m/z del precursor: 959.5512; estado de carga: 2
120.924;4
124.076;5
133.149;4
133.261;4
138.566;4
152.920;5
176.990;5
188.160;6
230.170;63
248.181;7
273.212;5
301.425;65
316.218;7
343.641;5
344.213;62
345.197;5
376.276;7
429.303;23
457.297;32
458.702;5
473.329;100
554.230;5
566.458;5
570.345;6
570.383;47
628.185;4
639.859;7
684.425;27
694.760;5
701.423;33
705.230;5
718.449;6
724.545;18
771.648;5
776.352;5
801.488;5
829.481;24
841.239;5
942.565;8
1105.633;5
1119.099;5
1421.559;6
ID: (+229.16)-NILMQLYEPNPK(+229.16)
How sure: near certain
Close rivals: none close
Mods: a TMT 6/10/11-plex tag on the N-terminus and a TMT 6/10/11-plex tag on K12
Error: +4.1 ppm
Matched intensity: 68%
Source protein: SPARC-like protein 1 (Sparcl1, P70663)
Species: Mus musculus
Ions assigned:
| m/z | ion |
|---|---|
| 230.170 | cleaved tag |
| 316.218 | a(1) |
| 344.213 | b(1) |
| 376.276 | y(1) |
| 429.303 | a(2) |
| 457.297 | b(2) |
| 473.329 | y(2) |
| 570.345 | y(3)-NH3 |
| 570.383 | b(3) |
| 684.425 | y(4) |
| 701.423 | b(4) |
| 801.488 | a(5) |
| 829.481 | b(5) |
| 942.565 | b(6) |
| 1105.633 | b(7) |

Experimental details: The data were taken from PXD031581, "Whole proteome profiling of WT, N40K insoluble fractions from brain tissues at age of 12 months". The sample derives from Mus musculus. Sample conditions: run type: fraction series; material: hippocampus; time: 12 months of age; extract: RIPA-insoluble fraction (8 M urea, 2% SDS); tmt mix: wild type and N40K transgenic; fraction: 35. The enzyme used for digestion was trypsin. Instrument used: Q Exactive HF. Fragmentation used: HCD.